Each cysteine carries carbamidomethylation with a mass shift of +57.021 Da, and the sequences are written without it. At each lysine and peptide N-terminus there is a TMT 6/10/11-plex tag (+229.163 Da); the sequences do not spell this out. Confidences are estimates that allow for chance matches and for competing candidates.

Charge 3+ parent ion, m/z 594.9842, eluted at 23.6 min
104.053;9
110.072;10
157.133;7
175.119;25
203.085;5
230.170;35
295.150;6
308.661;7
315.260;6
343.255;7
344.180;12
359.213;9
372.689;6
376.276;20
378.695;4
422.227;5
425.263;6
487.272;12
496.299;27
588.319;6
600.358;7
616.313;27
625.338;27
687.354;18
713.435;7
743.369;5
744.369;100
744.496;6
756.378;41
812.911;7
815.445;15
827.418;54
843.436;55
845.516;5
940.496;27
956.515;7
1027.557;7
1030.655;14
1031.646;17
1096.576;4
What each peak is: 175.119 y1 | 425.263 y3 | 496.299 y4 | 625.338 y5 | 756.378 y6 | 378.695 y6^2+ | 827.418 y7 | 940.496 y8 | 1096.576 y10 | 359.213 b1 | 487.272 b2 | 616.313 b3 | 687.354 b4 | 744.369 b5 | 843.436 b6 | 956.515 b7 | 1027.557 b8 | 295.150 y2-NH3 | 588.319 a3 | 815.445 a6 | 203.085 int. AM | 104.053 imm(M) | 110.072 imm(H) | 230.170 cleaved tag
Assignment: EQEAGVLAMEALHR
Probability: 0.99
Mass error: +0.6 ppm; Intensity explained: 80%; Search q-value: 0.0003; Source protein: B-TFIID TATA-box binding protein associated factor 1 (BTAF1, A0A1D5P1T4); Protein's organism: Gallus gallus; Observed mass: 1781.931 Da

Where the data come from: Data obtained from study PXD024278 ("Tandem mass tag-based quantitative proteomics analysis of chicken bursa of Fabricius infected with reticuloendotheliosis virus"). Sample source (organism): Gallus gallus. Digestion was done with trypsin. Setup: Q Exactive Plus, HCD.